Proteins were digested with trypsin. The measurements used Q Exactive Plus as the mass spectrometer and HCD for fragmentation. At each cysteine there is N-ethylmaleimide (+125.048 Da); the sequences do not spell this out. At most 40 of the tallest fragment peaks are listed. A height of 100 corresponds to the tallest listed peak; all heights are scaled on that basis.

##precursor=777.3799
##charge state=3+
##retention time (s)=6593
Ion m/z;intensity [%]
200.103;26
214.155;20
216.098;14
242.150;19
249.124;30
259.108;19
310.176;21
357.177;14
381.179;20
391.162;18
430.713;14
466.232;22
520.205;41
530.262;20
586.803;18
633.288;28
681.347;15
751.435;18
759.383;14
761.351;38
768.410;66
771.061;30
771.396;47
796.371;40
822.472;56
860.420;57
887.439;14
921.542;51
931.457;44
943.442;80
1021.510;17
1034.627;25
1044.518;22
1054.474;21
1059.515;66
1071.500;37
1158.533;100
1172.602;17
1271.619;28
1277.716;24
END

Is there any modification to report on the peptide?
Yes, oxidation on M4.

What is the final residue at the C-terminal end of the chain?
K, lysine.

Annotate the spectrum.
y2: 310.176
y5: 681.347
y6: 796.371
y7: 943.442
y8: 1071.500
y9: 1158.533
y10: 1271.619
b6: 761.351
b6(2+): 381.179
b7: 860.420
b7(2+): 430.713
b8: 931.457
b8(2+): 466.232
b9: 1059.515
b9(2+): 530.262
b10: 1172.602
b10(2+): 586.803
y8-17: 1054.474
int AQ: 200.103
int QL-28: 214.155
int SQ: 216.098
int QL: 242.150
int QEV: 357.177
int QFD: 391.162
int QFDE: 520.205

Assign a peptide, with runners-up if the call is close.
* KEVM(+15.99)QEVAQLSQFDEELYK | very strong

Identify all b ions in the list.
b6, b7, b8, b9 and b10.

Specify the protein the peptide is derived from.
serine--tRNA ligase (SerRS, Q9VQL1), residues 232 to 250.